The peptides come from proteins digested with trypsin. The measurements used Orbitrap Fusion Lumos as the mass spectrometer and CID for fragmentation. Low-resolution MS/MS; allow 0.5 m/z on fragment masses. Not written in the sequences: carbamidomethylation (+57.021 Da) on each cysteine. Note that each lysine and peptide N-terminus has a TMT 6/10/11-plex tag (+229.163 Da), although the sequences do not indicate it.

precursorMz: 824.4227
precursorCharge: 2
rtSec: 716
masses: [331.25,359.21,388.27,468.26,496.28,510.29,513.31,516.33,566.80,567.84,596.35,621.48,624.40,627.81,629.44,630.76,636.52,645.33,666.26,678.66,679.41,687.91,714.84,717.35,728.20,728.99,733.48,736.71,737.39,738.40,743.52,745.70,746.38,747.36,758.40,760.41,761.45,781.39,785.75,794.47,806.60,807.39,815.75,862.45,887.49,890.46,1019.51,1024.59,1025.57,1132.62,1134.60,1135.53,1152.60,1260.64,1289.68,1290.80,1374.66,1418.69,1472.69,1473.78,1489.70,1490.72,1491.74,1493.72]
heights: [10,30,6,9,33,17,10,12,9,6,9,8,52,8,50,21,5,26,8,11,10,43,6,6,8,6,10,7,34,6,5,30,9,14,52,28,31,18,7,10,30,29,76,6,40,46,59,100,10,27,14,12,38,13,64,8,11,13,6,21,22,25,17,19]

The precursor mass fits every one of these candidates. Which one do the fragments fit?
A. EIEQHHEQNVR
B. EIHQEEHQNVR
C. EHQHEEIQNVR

The answer is EHQHEEIQNVR, option C.

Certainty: 0.99
Matched peaks: {"1024.59": "y8", "815.75": "precursor-H2O(2+)", "1289.68": "y10", "1019.51": "b6", "624.40": "b3", "758.40": "y6", "629.44": "y5", "890.46": "b5", "687.91": "b9(2+)", "887.49": "y7", "1152.60": "y9", "737.39": "b10(2+)", "496.28": "b2", "761.45": "b4", "359.21": "b1", "1132.62": "b7", "645.33": "y10(2+)", "1473.78": "b10", "510.29": "b6(2+)", "1134.60": "y9-H2O", "1260.64": "b8", "1135.53": "y9-H2O iso1", "516.33": "y4", "1374.66": "b9", "733.48": "a4", "1025.57": "y8 iso1", "331.25": "a1", "566.80": "b7(2+)", "596.35": "a3", "468.26": "a2", "1290.80": "y10 iso1", "388.27": "y3", "862.45": "a5", "636.52": "y10-H2O(2+)", "743.52": "b4-H2O"}